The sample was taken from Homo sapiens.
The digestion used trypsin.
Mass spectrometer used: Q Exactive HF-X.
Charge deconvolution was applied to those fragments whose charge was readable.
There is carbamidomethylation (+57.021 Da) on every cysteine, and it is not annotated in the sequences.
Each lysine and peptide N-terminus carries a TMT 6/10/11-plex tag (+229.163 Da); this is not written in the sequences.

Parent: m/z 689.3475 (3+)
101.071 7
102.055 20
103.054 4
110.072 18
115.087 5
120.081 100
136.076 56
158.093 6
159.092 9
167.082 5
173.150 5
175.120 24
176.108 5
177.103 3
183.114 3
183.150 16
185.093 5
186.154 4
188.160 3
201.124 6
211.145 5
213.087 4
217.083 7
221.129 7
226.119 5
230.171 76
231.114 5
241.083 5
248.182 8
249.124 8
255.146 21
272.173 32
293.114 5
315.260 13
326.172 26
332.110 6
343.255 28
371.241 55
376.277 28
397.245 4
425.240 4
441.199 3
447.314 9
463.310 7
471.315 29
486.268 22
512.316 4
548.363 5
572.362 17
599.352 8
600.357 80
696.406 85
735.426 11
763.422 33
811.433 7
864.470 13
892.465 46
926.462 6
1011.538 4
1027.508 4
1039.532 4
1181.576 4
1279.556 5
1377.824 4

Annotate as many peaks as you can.
175.120 is y1 +R | 272.173 is y2 +P | 371.241 is y3 +V | 486.268 is y4 +D | 599.352 is y5 +I | 696.406 is y6 +P | 811.433 is y7 +D | 926.462 is y8 +D | 1027.508 is y9 +T | 343.255 is b1 +I | 471.315 is b2 +Q | 600.357 is b3 +E | 763.422 is b4 +Y | 892.465 is b5 +E | 1039.532 is b6 +F | 158.093 is y1-NH3 | 255.146 is y2-NH3 | 315.260 is a1 | 572.362 is a3 | 735.426 is a4 | 864.470 is a5 | 1011.538 is a6 | 183.150 is internal-PI-CO | 185.093 is internal-DP-CO | 211.145 is internal-PI | 213.087 is internal-DP | 217.083 is internal-TD | 221.129 is internal-FT-CO | 231.114 is internal-FT-H2O | 249.124 is internal-FT | 293.114 is internal-EY | 326.172 is internal-DPI | 332.110 is internal-TDD | 425.240 is internal-PIDV | 441.199 is internal-DDPI | 101.071 is Q immonium | 102.055 is E immonium | 120.081 is F immonium | 136.076 is Y immonium | 230.171 is whole tag

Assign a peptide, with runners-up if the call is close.
IQEYEFTDDPIDVPR [confident]

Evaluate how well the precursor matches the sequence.
The calculated value is m/z 689.3475, and the resulting error is 0.0 ppm.

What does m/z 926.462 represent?
It is y8 at m/z 926.462: the last 8 residues (DDPIDVPR), charge 1+.

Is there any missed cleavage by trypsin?
No, none.